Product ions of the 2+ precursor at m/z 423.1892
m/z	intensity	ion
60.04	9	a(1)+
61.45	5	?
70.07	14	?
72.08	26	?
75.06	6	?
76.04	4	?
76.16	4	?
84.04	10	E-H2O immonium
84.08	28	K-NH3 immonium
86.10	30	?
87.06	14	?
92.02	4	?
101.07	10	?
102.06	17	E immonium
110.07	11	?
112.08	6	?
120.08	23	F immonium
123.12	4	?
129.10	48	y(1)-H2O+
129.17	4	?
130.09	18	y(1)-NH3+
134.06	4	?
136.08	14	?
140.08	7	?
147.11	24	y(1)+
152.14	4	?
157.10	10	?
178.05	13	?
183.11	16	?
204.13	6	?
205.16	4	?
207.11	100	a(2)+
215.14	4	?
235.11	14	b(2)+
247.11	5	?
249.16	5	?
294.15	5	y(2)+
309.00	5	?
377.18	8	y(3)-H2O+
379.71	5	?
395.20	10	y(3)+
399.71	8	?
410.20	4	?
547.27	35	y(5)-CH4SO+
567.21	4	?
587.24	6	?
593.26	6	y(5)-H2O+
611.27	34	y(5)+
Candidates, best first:
1. SFSETM(+15.99)K (near certain)
Molecular formula: C35H56N8O14S
Calculated mass: 844.3637 Da
Bond coverage: 4 of 6
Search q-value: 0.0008
Observed mass: 844.364 Da

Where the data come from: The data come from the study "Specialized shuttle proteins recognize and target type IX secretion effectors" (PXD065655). The sample was taken from Flavobacterium johnsoniae. Sample details: strain: CJ1827 (streptomycin-resistant derivative of ATCC 17061); material: cell lysate; medium: Casitone Yeast Extract (CYE); extract: anti-GFP co-immunoprecipitation after DSSO cross-linking. The proteins had been digested by trypsin. Source instrument: Q Exactive Plus. Multiply charged fragments may be listed at their singly charged m/z, since the data were charge-deconvoluted.